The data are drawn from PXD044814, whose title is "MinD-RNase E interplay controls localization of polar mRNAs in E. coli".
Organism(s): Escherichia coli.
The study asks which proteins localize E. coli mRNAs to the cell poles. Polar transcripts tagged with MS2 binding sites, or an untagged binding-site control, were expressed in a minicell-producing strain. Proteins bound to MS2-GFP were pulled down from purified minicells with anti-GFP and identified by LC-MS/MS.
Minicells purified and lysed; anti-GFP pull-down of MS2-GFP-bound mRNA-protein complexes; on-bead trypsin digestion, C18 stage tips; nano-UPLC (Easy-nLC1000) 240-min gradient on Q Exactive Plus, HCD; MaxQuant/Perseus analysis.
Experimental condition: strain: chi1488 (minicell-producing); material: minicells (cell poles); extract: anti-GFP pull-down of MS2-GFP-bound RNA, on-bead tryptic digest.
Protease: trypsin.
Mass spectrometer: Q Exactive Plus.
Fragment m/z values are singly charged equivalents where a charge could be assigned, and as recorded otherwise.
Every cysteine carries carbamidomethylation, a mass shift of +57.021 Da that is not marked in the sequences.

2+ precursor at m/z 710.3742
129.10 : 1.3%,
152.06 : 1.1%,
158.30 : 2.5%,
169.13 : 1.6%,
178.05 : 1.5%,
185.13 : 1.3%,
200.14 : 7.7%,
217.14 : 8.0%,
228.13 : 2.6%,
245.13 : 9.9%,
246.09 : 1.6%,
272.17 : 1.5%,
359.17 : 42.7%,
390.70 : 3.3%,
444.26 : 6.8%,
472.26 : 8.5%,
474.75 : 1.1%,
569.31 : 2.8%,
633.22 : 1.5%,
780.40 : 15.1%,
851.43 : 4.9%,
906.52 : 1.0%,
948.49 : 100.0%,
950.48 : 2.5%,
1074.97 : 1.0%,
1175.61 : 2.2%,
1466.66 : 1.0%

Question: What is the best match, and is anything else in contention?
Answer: LMNLPAPNPEAPR, 99%

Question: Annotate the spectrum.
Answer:
- b9, 948.49
- b3, 359.17
- y7, 780.40
- b2, 245.13
- b4, 472.26
- a2, 217.14
- internal-NL-CO, 200.14
- a4, 444.26
- b8, 851.43
- y7²⁺, 390.70
- b5, 569.31
- internal-NL, 228.13
- y11, 1175.61
- internal-MN, 246.09
- y2, 272.17
- y9²⁺, 474.75